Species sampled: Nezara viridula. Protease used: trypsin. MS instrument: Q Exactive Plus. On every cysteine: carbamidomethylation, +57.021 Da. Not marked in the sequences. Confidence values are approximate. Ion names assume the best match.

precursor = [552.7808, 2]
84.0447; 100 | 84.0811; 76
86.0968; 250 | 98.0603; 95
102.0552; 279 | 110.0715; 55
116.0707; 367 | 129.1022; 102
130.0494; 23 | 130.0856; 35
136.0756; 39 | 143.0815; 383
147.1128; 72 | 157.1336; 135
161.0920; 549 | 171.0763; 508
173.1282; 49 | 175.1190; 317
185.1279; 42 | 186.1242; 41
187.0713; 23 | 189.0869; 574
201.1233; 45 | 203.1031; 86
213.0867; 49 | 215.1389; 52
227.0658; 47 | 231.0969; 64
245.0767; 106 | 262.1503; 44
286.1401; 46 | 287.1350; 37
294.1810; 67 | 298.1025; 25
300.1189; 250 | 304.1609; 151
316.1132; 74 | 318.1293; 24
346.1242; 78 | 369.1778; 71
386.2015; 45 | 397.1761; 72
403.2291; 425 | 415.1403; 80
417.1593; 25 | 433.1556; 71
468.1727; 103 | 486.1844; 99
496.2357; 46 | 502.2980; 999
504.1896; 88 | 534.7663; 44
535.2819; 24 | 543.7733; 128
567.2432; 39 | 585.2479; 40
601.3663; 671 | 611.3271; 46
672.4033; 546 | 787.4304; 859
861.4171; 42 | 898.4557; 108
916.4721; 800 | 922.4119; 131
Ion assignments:
175.12: y1 +R
304.16: y2 +E
403.23: y3 +V
502.30: y4 +V
601.37: y5 +V
672.40: y6 +A
787.43: y7 +D
916.47: y8 +E
189.09: b2 +ST
318.13: b3 +E
433.16: b4 +D
504.19: b5 +A
287.14: y2-NH3
386.20: y3-NH3
898.46: y8-H2O
171.08: b2-H2O
300.12: b3-H2O
486.18: b5-H2O
585.25: b6-H2O
161.09: a2
543.77: precursor-H2O++
187.07: DA internal
203.10: TE-CO internal
213.09: TE-H2O internal
227.07: ED-H2O internal
231.10: TE internal
245.08: ED internal
286.14: DAV internal
298.10: EDA-H2O internal
316.11: EDA internal
346.12: TED internal
417.16: TEDA internal
84.04: Imm-E-H2O
102.06: Imm-E
Putative peptide: STEDAVVVER (very high)
Mods: none
Molecular formula: C45H77N13O19
Calculated mass: 1103.5459 Da
Precursor mass error: +1.1 ppm
Explained intensity: 76%
Precursor neutral mass: 1103.547 Da
Residues the ladder does not order: S1-T2